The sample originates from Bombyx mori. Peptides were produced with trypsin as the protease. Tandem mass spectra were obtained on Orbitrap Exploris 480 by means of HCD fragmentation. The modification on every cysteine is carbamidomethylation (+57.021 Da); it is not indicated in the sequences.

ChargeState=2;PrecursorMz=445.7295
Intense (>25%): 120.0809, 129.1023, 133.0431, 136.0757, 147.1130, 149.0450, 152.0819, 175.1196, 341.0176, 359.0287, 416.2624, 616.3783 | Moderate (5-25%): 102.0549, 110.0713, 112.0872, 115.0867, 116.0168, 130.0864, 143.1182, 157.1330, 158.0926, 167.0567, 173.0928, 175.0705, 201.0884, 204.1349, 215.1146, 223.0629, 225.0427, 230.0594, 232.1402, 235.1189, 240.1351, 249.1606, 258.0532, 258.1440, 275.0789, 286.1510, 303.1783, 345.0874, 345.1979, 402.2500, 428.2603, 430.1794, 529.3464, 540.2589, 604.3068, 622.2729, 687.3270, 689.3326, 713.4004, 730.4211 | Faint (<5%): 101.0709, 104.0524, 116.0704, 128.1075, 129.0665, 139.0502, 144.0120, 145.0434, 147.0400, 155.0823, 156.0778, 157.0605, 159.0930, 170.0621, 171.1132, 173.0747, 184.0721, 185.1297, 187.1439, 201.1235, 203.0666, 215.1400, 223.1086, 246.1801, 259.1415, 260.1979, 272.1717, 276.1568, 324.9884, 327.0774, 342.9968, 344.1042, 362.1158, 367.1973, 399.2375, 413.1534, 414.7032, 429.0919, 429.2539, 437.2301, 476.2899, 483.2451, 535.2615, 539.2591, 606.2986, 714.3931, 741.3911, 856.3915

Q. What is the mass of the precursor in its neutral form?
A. 889.444 Da [(m/z − 1.00728) × 2].

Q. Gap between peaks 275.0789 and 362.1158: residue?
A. A residue mass of 87.0320, that of serine (S), matches the observed gap of 87.0369.

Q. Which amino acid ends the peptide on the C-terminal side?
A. R, that is, arginine.

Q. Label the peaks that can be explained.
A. 175.1196: y1, 303.1783: y2, 416.2624: y3, 529.3464: y4, 616.3783: y5, 730.4211: y6, 275.0789: b2, 362.1158: b3, 158.0926: y1-17, 286.1510: y2-17, 399.2375: y3-17, 713.4004: y6-17, 258.0532: b2-17, 344.1042: b3-18, 345.0874: b3-17, 133.0431: a1, 101.0709: Imm-Q, 112.0872: Imm-R-17

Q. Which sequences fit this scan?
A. CNSLLQR
ID confidence: near certain, 99%

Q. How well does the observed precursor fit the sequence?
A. +0.5 ppm, based on a calculated m/z of 445.7293.

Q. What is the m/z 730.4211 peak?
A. You are looking at y6 at m/z 730.4211, which corresponds to the last 6 residues (NSLLQR), charge 1+.

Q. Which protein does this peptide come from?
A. Phenoloxidase-activating factor 2 (733001, Q1HPQ5), residues 304 to 310.

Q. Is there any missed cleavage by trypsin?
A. Zero missed sites.